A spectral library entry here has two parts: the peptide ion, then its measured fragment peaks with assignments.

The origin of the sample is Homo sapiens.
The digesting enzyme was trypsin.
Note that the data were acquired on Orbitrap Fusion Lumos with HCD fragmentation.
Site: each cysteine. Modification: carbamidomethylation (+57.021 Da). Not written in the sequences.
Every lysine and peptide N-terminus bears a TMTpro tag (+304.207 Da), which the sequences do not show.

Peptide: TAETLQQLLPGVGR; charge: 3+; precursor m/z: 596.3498
110.071 ... 37, 120.081 ... 82, 155.082 ... 45, 175.119 ... 38 = y1, 178.406 ... 726
178.413 ... 73, 197.128 ... 51, 199.071 ... 62, 215.139 ... 67, 230.170 ... 41
232.140 ... 31 = y2, 239.114 ... 38, 241.082 ... 52, 243.134 ... 117, 259.092 ... 74
301.677 ... 38, 305.214 ... 51 = tag ion, 332.204 ... 39, 345.193 ... 34, 352.201 ... 32
366.199 ... 55, 387.738 ... 33, 388.231 ... 32 = y4, 401.736 ... 34, 406.263 ... 122 = b1
420.242 ... 121, 430.720 ... 38, 451.321 ... 137, 468.257 ... 33 = y5-NH3, 477.300 ... 51 = b2
485.283 ... 356 = y5, 533.326 ... 220, 566.348 ... 58, 577.315 ... 58, 577.816 ... 76
598.367 ... 125 = y6, 602.348 ... 145, 606.342 ... 152 = b3, 618.835 ... 32, 619.335 ... 69
620.358 ... 193, 627.839 ... 98, 628.340 ... 113, 663.401 ... 66, 684.884 ... 43
689.380 ... 144 = b4-H2O, 707.390 ... 272 = b4, 711.452 ... 121 = y7, 720.423 ... 38, 731.391 ... 42
749.401 ... 500, 764.394 ... 134, 802.463 ... 33 = b5-H2O, 820.475 ... 102 = b5, 839.511 ... 91 = y8
850.448 ... 86, 860.433 ... 52, 867.439 ... 34, 878.444 ... 999, 895.435 ... 212
948.532 ... 49 = b6, 967.569 ... 35 = y9, 991.527 ... 88, 1008.519 ... 69
Match probability: 99%